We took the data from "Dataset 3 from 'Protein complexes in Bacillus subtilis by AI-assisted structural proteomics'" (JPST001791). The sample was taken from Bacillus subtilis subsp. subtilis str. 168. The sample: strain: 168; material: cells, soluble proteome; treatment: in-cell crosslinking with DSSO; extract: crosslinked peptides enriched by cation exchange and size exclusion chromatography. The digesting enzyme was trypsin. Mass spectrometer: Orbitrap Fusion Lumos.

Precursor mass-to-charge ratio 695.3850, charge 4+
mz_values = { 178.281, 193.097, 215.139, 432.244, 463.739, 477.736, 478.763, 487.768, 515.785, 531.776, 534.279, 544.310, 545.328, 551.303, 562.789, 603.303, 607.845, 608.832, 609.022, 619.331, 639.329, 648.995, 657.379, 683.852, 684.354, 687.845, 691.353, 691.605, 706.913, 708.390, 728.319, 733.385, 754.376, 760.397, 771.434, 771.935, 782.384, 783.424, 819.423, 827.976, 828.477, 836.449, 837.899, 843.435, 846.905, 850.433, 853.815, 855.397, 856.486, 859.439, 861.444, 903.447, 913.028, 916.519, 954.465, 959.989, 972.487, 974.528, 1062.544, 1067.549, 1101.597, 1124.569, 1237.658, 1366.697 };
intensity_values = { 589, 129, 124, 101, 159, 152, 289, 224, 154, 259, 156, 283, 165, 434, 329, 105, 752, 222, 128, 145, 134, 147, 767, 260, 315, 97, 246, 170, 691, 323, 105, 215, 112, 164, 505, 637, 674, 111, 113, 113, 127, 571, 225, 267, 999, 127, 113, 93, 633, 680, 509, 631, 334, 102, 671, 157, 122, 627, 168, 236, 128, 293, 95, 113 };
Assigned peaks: 916.519: y9, 515.785: y10^2, 1101.597: y11, 551.303: y11^2, 607.845: y12^2, 657.379: y13^2, 706.913: y14^2, 771.434: y15^2, 827.976: y16^2, 856.486: y17^2, 913.028: y18^2, 609.022: y18^3, 855.397: b7, 954.465: b8, 477.736: b8^2, 1067.549: b9, 534.279: b9^2, 1124.569: b10, 562.789: b10^2, 1237.658: b11, 619.331: b11^2, 1366.697: b12, 683.852: b12^2, 733.385: b13^2, 193.097: a2, 684.354: b12^2 13C, 771.935: y15^2 13C, 828.477: y16^2 13C
Peptide: YGVTRDYVIGLEVVLANGDIIRTGGK - 90%
Modifications: none
Share of listed intensity explained: 46%
Bond coverage: 11 of 25
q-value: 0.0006
From protein: Glycolate oxidase subunit GlcD (glcD, P94535)
Protein positions: 157-182
Organism: Bacillus subtilis
Observed mass: 2777.511 Da